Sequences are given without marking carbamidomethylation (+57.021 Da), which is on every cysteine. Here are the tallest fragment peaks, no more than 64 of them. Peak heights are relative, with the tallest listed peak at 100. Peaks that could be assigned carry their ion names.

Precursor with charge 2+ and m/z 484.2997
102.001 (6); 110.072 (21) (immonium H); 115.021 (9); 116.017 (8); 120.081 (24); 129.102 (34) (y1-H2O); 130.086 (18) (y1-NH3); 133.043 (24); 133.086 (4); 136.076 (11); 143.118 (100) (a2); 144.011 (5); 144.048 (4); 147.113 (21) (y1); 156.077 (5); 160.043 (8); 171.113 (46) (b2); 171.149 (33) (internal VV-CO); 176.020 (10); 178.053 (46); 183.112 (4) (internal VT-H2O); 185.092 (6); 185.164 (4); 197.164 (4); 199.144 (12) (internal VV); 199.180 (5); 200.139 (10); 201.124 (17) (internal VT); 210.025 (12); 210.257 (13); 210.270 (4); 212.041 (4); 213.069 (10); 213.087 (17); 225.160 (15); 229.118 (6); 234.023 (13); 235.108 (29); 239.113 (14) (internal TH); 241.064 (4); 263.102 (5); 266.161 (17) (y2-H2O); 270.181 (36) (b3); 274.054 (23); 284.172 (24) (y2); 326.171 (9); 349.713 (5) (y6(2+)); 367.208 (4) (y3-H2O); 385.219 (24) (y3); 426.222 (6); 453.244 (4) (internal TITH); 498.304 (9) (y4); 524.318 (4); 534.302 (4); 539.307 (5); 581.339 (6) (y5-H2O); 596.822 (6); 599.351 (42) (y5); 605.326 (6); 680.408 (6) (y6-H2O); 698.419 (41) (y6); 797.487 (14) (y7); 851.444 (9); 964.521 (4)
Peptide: GLVVTITHK
Confidence: confident, 99%
Close rivals: nothing close
Mods: none; Theoretical neutral mass: 966.5862 Da; Precursor mass error: -1.4 ppm; Share of listed intensity explained: 58%; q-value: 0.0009; Measured neutral mass: 966.585 Da

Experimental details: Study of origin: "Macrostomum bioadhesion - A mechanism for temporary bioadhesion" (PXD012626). Sample species: Macrostomum lignano. Recorded for this sample: strain: DV1; material: adhesive footprints. Cleaved with trypsin. MS/MS on Q Exactive, fragmentation by HCD.